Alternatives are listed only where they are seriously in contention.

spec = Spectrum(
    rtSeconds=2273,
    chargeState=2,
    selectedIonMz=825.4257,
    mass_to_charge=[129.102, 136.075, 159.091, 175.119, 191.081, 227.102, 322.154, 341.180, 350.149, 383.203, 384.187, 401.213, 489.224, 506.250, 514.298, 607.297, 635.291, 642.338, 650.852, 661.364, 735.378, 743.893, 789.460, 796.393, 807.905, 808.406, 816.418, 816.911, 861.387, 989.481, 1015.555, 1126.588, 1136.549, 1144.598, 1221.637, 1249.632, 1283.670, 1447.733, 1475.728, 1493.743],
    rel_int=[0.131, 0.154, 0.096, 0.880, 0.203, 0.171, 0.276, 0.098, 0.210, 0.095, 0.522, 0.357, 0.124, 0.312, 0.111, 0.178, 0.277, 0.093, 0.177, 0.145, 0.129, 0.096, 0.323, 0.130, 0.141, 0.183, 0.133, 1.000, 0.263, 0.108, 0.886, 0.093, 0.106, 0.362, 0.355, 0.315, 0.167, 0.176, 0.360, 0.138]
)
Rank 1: YWREPEKFLPER
Conf.: 0.99
Modifications: none
Share of listed intensity explained: 90%
Stretches of unproven order: P5-E6, P10-E11
Peaks accounted for:
816.91 prec-NH3(2+)
1015.56 y8
175.12 y1
384.19 y3-NH3
1144.60 y9
1475.73 b11
401.21 y3
1221.64 a9
789.46 y6
1249.63 b9
506.25 b3
635.29 b4
322.15 a2
861.39 b6
350.15 b2
607.30 a4
650.85 y10(2+)
1447.73 a11
227.10 int. EP
1283.67 y10-NH3
136.08 Imm-Y
661.36 y5
816.42 prec-H2O(2+)
735.38 y11-NH3(2+)
489.22 b3-NH3
514.30 y4
989.48 b7
1136.55 b8
159.09 Imm-W
743.89 y11(2+)
383.20 y3-H2O
642.34 y10-NH3(2+)
1126.59 y9-H2O

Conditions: The sample was sourced from Homo sapiens. Sample details: clinical group: histologically normal; time: fetal; material: liver; extract: basic reversed-phase peptide fractionation; method: basic reversed-phase fractionation, LTQ Orbitrap Elite; fraction: 15. Fragmented by HCD.